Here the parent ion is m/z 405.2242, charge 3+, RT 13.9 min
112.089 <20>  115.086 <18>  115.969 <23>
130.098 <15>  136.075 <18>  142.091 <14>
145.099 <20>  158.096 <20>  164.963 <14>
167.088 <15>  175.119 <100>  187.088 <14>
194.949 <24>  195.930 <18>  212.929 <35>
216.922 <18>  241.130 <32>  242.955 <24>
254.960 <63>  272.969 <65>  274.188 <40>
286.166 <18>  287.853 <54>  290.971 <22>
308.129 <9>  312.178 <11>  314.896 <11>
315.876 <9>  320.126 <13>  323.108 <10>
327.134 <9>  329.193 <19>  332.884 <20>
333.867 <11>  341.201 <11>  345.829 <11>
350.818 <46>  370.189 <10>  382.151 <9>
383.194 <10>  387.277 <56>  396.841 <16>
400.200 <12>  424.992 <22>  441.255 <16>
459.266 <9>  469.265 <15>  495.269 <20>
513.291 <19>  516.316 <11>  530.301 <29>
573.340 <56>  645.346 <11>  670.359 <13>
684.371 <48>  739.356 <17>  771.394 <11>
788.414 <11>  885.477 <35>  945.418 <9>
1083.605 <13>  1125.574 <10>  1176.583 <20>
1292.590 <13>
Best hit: ATRPSQGEIVR
Conf.: 99%
Modified residues: none
Elemental formula: C50H88N18O17
Theoretical neutral mass: 1212.6575 Da
Backbone bonds with an ion: 7 of 10
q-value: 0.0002
Protein match: D-inositol 3-phosphate glycosyltransferase (mshA, Q8NTA6)
Protein positions: 48-58
Ions assigned: imm(R-NH3) (112.089), a2 (145.099), y1 (175.119), y2 (274.188), b3 (329.193), y3 (387.277), b5-H2O (495.269), y4 (516.316), y5 (573.340), y6-NH3 (684.371), y7-NH3 (771.394), y7 (788.414), y8 (885.477)

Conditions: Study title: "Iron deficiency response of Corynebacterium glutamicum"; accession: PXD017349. The specimen is from Corynebacterium glutamicum ATCC 13032. Sample conditions: strain: ATCC 13032; genotype: wild type; material: cells; medium: glucose minimal medium; time: late exponential phase; treatment: regular iron; dose: 36 µM iron. Proteins were digested with trypsin. Acquisition was done on TripleTOF 6600.